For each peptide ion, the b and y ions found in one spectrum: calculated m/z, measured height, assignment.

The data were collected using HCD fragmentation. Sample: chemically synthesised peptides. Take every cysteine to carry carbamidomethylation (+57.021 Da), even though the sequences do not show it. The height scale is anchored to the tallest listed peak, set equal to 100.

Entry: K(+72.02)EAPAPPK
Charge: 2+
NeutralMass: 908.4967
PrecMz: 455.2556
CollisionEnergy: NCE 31
mz_values: [147.1128,244.1656,249.6316,255.1577,285.1501,290.6763,330.1660,333.6765,341.2183,355.1976,401.2031,412.2554,498.2558,509.3082,569.2930,580.3453,666.3457,709.3879,763.3985]
intensity_values: [10.0,36.9,0.2,1.5,2.3,0.7,35.7,0.7,100.0,0.7,39.0,9.3,5.3,24.8,32.7,55.1,6.2,21.3,1.9]
annotation: ["y(1)","y(2)","b(4)²⁺","y(5)²⁺","b(5)²⁺","y(6)²⁺","b(2)","b(6)²⁺","y(3)","y(7)²⁺","b(3)","y(4)","b(4)","y(5)","b(5)","y(6)","b(6)","y(7)","b(7)"]

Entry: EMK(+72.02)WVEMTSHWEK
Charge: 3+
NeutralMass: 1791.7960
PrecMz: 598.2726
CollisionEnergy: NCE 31
mz_values: [147.1128,261.0904,276.1554,300.1505,343.6665,394.1903,438.2020,459.7105,461.2065,462.2347,524.2318,554.2461,573.7661,647.2858,666.8057,686.3256,746.3542,766.8638,787.3734,875.3968,918.4138,1047.4564,1146.5248,1332.6041]
intensity_values: [100.0,15.7,36.7,24.0,4.2,23.1,15.0,23.2,48.3,57.8,29.6,5.4,32.7,25.4,44.3,18.6,4.4,17.0,58.5,2.9,55.5,64.3,54.8,6.0]
annotation: ["y(1)","b(2)","y(2)","y(4)²⁺","y(5)²⁺","y(6)²⁺","b(6)²⁺","y(7)²⁺","b(3)","y(3)","y(8)²⁺","b(8)²⁺","y(9)²⁺","b(4)","y(10)²⁺","y(5)","b(5)","y(11)²⁺","y(6)","b(6)","y(7)","y(8)","y(9)","y(10)"]

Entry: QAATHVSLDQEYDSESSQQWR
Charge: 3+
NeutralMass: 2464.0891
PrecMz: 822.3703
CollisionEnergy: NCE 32
mz_values: [136.0737,175.1190,200.1030,245.1321,271.1401,309.1613,348.1772,352.6774,361.1983,372.1878,396.1934,404.7192,460.7147,462.2327,489.2568,509.2467,526.2620,590.7833,608.3151,617.3154,643.2758,672.3149,695.3471,704.3475,729.8284,791.3795,808.4312,920.4221,923.4581,929.3979,1007.4541,1051.5167,1097.9855,1122.4811,1133.5040,1169.0226,1180.5593,1285.5443,1343.6227,1414.5869,1458.6495,1542.6455,1545.6816,1657.6725]
intensity_values: [82.7,37.9,12.0,0.6,3.5,0.8,1.3,0.6,33.9,0.8,2.5,1.8,2.8,19.4,31.5,8.0,10.6,11.5,16.9,26.5,4.9,1.7,10.0,42.9,2.6,100.0,4.4,32.2,11.0,0.2,49.3,7.7,0.8,56.6,1.7,1.5,12.9,33.8,3.6,5.8,0.4,1.3,1.3,1.8]
annotation: ["imm. Y","y(1)","b(2)","y(3)²⁺","b(3)","y(4)²⁺","b(7)²⁺","y(5)²⁺","y(2)","b(4)","y(6)²⁺","b(8)²⁺","y(7)²⁺","b(9)²⁺","y(3)","b(5)","b(10)²⁺","b(11)²⁺","b(6)","y(4)","y(10)²⁺","b(12)²⁺","b(7)","y(5)","b(13)²⁺","y(6)","b(8)","y(7)","b(9)","y(15)²⁺","y(8)","b(10)","y(18)²⁺","y(9)","y(19)²⁺","y(20)²⁺","b(11)","y(10)","b(12)","y(11)","b(13)","y(12)","b(14)","y(13)"]

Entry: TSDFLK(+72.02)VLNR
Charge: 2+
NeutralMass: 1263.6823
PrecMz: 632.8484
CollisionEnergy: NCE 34
mz_values: [175.1190,189.0870,289.1619,304.1139,351.2189,402.2459,407.7609,451.1823,501.3144,564.2664,701.4304,764.3825,814.5145,961.5829,1076.6099,1163.6418]
intensity_values: [16.7,13.6,20.9,34.5,2.2,29.6,3.7,8.9,59.7,3.8,100.0,1.9,59.6,43.1,45.5,7.8]
annotation: ["y(1)","b(2)","y(2)","b(3)","y(5)²⁺","y(3)","y(6)²⁺","b(4)","y(4)","b(5)","y(5)","b(6)","y(6)","y(7)","y(8)","y(9)"]

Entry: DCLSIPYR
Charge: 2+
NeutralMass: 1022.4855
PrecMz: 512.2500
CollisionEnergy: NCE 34
mz_values: [175.1190,276.0649,338.1823,389.1489,435.2350,476.1810,548.3191,635.3511,748.4352]
intensity_values: [30.7,51.8,3.0,5.1,54.1,3.9,19.8,100.0,73.5]
annotation: ["y(1)","b(2)","y(2)","b(3)","y(3)","b(4)","y(4)","y(5)","y(6)"]

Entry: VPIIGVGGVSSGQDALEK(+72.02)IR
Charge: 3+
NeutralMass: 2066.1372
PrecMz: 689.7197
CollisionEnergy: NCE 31
mz_values: [175.1190,197.1284,288.2030,309.1845,310.2125,365.7265,401.2451,423.2966,480.3181,488.3191,551.2986,579.3865,594.8146,617.3617,636.4079,687.8648,693.4294,716.3755,730.4457,792.4978,794.4205,801.4828,822.9312,879.5298,916.5098,947.0200,966.5618,1023.5833,1044.5684,1101.5898,1151.6418,1188.6219,1275.6539,1337.7059,1450.7900]
intensity_values: [73.2,31.6,33.3,2.8,24.0,6.9,2.7,12.4,20.3,47.1,4.7,20.1,1.5,100.0,13.0,1.6,35.7,6.3,86.0,39.1,2.6,37.9,2.6,10.0,72.0,1.9,7.7,0.6,15.8,8.7,3.1,5.1,2.5,3.5,2.0]
annotation: ["y(1)","b(2)","y(2)","y(4)²⁺","b(3)","y(5)²⁺","y(6)²⁺","b(4)","b(5)","y(3)","y(9)²⁺","b(6)","y(10)²⁺","y(4)","b(7)","y(12)²⁺","b(8)","y(13)²⁺","y(5)","b(9)","y(15)²⁺","y(6)","y(16)²⁺","b(10)","y(7)","b(19)²⁺","b(11)","b(12)","y(8)","y(9)","b(13)","y(10)","y(11)","b(15)","b(16)"]

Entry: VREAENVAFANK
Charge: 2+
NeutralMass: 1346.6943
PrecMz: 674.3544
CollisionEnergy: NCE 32
mz_values: [147.1128,256.1768,261.1557,332.1928,399.7089,435.2274,456.2565,479.2613,508.7616,544.2802,550.2984,585.2991,699.3420,798.4105,869.4476,1016.5160,1087.5531,1092.5320,1201.5961]
intensity_values: [100.0,5.5,60.8,82.2,26.1,5.8,6.7,31.2,37.4,5.9,11.2,12.1,15.8,55.2,77.8,71.7,65.2,18.0,46.7]
annotation: ["y(1)","b(2)","y(2)","y(3)","b(7)²⁺","b(8)²⁺","b(4)","y(4)","b(9)²⁺","b(10)²⁺","y(5)","b(5)","b(6)","b(7)","b(8)","b(9)","b(10)","y(10)","b(11)"]

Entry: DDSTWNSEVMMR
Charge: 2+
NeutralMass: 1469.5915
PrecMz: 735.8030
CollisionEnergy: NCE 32
mz_values: [175.1190,231.0612,306.1594,318.0932,419.1409,437.1999,536.2683,605.2202,665.3109,678.2896,719.2631,752.3430,866.3859,1052.4652,1153.5128,1240.5449]
intensity_values: [83.9,50.7,16.8,15.2,24.4,24.2,32.8,1.1,35.6,1.7,6.0,63.0,100.0,59.1,9.3,7.2]
annotation: ["y(1)","b(2)","y(2)","b(3)","b(4)","y(3)","y(4)","b(5)","y(5)","y(11)²⁺","b(6)","y(6)","y(7)","y(8)","y(9)","y(10)"]

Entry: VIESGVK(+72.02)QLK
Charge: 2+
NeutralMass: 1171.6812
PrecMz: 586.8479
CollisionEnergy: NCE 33
mz_values: [147.1128,213.1598,260.1969,342.2024,344.2236,372.7343,388.2554,416.2504,429.2344,537.3137,588.3715,687.4399,744.4614,831.4935,960.5360,1073.6201]
intensity_values: [17.6,42.1,9.5,5.2,1.3,1.5,12.9,1.9,2.0,3.1,24.5,3.3,21.1,47.9,100.0,8.8]
annotation: ["y(1)","b(2)","y(2)","b(3)","y(5)²⁺","y(6)²⁺","y(3)","y(7)²⁺","b(4)","y(9)²⁺","y(4)","y(5)","y(6)","y(7)","y(8)","y(9)"]

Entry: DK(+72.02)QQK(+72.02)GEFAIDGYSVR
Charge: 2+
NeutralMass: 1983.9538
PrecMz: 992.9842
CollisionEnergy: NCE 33
mz_values: [175.1190,316.1503,361.2194,444.2089,572.2675,581.3042,696.3311,772.3835,809.4152,880.4523,1027.5208,1156.5634,1213.5848,1413.7009,1541.7594]
intensity_values: [57.0,50.0,18.9,29.8,12.7,68.4,46.3,12.2,14.3,34.2,39.9,17.2,100.0,44.9,14.8]
annotation: ["y(1)","b(2)","y(3)","b(3)","b(4)","y(5)","y(6)","b(5)","y(7)","y(8)","y(9)","y(10)","y(11)","y(12)","y(13)"]